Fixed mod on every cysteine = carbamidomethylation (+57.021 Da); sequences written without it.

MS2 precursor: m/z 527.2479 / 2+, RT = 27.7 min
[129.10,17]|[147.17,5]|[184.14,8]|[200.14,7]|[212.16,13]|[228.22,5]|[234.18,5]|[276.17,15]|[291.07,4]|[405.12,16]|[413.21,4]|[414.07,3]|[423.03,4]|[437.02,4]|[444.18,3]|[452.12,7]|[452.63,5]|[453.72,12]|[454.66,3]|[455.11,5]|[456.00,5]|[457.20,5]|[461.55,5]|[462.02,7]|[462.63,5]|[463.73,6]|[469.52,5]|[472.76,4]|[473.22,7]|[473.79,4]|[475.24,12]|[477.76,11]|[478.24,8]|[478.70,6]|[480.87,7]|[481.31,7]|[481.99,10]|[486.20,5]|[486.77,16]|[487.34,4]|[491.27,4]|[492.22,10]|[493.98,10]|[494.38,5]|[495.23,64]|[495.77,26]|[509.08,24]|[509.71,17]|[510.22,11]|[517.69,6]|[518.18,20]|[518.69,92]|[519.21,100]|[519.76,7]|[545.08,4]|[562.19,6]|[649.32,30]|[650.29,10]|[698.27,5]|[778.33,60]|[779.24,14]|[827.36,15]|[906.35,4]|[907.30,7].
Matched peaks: 147.17: y1+; 234.18: y2+; 291.07: y3+; 475.24: y5+; 649.32: y7+; 778.33: y8+; 906.35: y9+; 453.72: y9++; 276.17: b2+; 405.12: b3+; 492.22: b4+; 907.30: b9+; 129.10: y1-H2O+; 518.69: parent-H2O++; 519.21: parent-NH3++; 650.29: y7+ iso1; 779.24: y8+ iso1
Candidate: M(ox)KESSPSGSK - very high, 99%
PTMs: oxidation on M1
Intensity explained: 49%
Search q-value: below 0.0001
Precursor neutral mass: 1052.481 Da
Order taken from the database: P6-S7

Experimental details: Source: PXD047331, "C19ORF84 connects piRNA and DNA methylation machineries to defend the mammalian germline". Biological source: Mus musculus. The protease used was trypsin. Spectra were recorded on Orbitrap Fusion Lumos using HCD fragmentation. Low-resolution MS/MS; allow 0.5 m/z on fragment masses.